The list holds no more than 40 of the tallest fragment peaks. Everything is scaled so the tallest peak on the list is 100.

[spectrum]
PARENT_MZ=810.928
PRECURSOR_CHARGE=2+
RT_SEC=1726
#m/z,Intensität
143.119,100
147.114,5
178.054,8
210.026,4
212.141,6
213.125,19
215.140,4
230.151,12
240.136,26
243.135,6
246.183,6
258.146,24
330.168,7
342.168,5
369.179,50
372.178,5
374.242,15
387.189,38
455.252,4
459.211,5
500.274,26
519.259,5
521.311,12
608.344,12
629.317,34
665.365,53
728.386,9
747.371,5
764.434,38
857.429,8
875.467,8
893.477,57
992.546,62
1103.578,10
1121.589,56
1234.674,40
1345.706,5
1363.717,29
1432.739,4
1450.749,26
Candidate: (cam)-LSELEVEVGSFGAVK
Chance of being right: 85%
Next best: none of these (confidence 15%)
PTMs: carbamidomethylation on the N-terminus
Elemental formula: C72H117N17O25
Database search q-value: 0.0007
Source protein: Exonuclease SbcC (KsCSTR_07100, Q1PZM2)
Protein positions: 92-106
Species: Kuenenia stuttgartiensis
Labelled peaks: a_1 143.119; y_1 147.114; EL-CO internal 215.140; a_2 230.151; b_2-H2O 240.136; EL internal 243.135; y_2 246.183; b_2 258.146; SEL internal 330.168; b_3-H2O 369.179; ELE internal 372.178; y_4 374.242; b_3 387.189; SELE internal 459.211; b_4 500.274; y_5 521.311; y_6 608.344; b_5 629.317; y_7 665.365; b_6 728.386; y_8 764.434; b_7 857.429; y_9-H2O 875.467; y_9 893.477; y_10 992.546; y_11-H2O 1103.578; y_11 1121.589; y_12 1234.674; y_13-H2O 1345.706; y_13 1363.717; y_14-H2O 1432.739; y_14 1450.749

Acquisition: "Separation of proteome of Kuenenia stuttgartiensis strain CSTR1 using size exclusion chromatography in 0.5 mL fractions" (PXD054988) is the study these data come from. The sample analysed here came from Candidatus Kuenenia stuttgartensis. Conditions of this sample: run type: fraction series; strain: CSTR1; material: cell extract; extract: size exclusion fraction F3 (0.5 mL); fraction: F3. Protein cleavage by trypsin. For these measurements the instrument was Orbitrap Fusion and fragmentation was done by HCD.